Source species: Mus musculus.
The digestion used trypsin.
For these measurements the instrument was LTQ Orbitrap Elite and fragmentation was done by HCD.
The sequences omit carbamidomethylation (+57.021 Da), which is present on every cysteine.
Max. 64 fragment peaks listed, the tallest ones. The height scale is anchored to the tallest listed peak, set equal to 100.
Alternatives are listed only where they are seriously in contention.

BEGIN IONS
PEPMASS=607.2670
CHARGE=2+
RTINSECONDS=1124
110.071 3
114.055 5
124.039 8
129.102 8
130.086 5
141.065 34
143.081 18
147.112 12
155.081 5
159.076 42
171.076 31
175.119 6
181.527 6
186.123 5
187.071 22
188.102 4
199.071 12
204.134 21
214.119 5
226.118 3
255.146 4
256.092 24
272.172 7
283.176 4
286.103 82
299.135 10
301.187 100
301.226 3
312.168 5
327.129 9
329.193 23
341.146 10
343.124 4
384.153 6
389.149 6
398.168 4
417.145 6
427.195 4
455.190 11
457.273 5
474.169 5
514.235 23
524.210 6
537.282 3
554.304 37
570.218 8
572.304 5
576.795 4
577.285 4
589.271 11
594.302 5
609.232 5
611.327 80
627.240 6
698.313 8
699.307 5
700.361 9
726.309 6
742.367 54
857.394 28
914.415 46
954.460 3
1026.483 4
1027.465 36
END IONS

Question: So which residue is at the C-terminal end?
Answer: Arginine, i.e. R.

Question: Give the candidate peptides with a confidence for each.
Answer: GEP[Oxidation]GDMGPQGPR (prob. 99%)

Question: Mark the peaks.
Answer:
175.119: y1+
272.172: y2+
329.193: y3+
554.304: y5+
611.327: y6+
742.367: y7+
857.394: y8+
914.415: y9+
1027.465: y10+
514.235: y10++
187.071: b2+
255.146: y2-NH3+
312.168: y3-NH3+
537.282: y5-NH3+
594.302: y6-NH3+
159.076: a2+
143.081: internal P[Oxidation]G-CO
155.081: internal GP
171.076: internal P[Oxidation]G
226.118: internal PQ
286.103: internal P[Oxidation]GD
417.145: internal P[Oxidation]GDM
474.169: internal P[Oxidation]GDMG

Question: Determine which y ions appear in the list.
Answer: y1, y2, y3, y5, y6, y7, y8, y9 and y10.

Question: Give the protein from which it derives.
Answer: Collagen alpha-1(V) chain (Col5a1, O88207), residues 583 to 594.

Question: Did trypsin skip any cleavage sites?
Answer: None.

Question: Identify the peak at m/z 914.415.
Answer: The peak at m/z 914.415 belongs to y9+, i.e. the last 9 residues (GDMGPQGPR), charge 1+.